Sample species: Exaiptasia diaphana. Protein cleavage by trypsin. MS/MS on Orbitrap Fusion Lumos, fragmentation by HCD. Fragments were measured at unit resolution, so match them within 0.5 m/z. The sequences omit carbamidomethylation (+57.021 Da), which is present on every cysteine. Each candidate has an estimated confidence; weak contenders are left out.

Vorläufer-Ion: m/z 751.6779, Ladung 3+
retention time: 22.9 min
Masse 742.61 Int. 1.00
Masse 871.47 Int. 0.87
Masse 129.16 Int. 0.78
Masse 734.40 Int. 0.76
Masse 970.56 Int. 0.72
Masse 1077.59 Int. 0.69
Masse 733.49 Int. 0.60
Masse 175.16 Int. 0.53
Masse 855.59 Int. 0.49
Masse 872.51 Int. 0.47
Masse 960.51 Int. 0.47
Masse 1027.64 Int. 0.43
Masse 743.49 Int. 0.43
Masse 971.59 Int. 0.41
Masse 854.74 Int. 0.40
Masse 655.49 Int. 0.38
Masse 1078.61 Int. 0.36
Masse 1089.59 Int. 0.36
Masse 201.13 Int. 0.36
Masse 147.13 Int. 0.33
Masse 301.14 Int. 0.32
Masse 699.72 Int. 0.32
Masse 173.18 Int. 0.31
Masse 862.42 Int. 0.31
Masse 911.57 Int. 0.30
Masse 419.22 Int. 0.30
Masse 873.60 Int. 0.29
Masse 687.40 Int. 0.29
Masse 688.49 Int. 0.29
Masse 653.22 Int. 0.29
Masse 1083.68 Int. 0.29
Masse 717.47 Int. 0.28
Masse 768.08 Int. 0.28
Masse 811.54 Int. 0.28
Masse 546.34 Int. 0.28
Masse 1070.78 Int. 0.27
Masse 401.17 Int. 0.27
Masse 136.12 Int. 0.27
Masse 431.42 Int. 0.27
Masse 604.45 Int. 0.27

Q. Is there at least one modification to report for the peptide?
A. No, none to report.

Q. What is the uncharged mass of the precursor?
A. The expression (m/z − 1.00728) × 3 evaluates to 2252.012 Da.

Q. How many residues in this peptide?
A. 21 amino acid residues.

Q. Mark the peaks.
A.
y1 +R	175.16
y3 +KQ	431.42
y4 +D	546.34
y7 +NSD	862.42
y9 +SQ	1077.59
y11^2+ +NL	653.22
y13^2+ +DD	768.08
y14^2+ +S	811.54
y16^2+ +LS	911.57
y20^2+	1070.78
b2 +LS	201.13
b14-18^2+	687.40
a2	173.18
a7	604.45
b17^2+ or y15^2+	854.74
y9 13C	1078.61

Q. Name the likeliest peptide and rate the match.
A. LSGSSLSSDDNLSQNSDDKQR, 99%